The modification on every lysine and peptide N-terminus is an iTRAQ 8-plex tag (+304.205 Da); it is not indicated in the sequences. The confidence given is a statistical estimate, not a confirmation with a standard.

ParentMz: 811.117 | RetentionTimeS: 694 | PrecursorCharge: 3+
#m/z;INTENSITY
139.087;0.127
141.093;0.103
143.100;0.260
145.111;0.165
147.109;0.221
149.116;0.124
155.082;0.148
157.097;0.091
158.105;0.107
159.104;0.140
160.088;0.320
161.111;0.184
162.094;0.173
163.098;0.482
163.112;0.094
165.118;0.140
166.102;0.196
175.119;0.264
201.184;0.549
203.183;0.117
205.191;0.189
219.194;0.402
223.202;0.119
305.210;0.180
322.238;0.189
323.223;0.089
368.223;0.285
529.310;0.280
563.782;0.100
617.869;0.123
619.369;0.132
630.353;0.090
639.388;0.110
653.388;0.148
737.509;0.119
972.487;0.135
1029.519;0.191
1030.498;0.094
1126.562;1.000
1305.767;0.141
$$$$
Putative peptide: KAGTGGPGAPGGGNNTPGTVR
Estimated probability: 0.90
Modified residues: only the fixed ones | Formula: C88[13C]14H171N33[15N]2O33 | Calculated mass: 2430.3189 Da | Matched intensity: 34% | Backbone bonds with an ion: 8 of 20 | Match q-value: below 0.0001 | Order not fixed by the main ion series: A2-G8, G12-N15, P17-V20
Annotated peaks: y1 = 175.119 | tag ion = 305.210 | y5 = 529.310 | y12²⁺ = 563.782 | b8²⁺ = 617.869 | y6 = 630.353 | b9²⁺ = 653.388 | b1 = 737.509 | y10 = 972.487 | y11 = 1029.519 | y12 = 1126.562 | b9 = 1305.767

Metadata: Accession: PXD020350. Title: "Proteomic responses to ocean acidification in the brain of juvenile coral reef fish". This sample is of Acanthochromis polyacanthus origin. Sample details: material: whole brain; time: juvenile, 5 weeks old; extract: protein, tryptic peptides, SCX fractionated; mixed channels: control and elevated CO2 (short-term, long-term, inter-generational) for sensitive and tolerant parental phenotypes. Protein cleavage by trypsin. For these measurements the instrument was Q Exactive HF.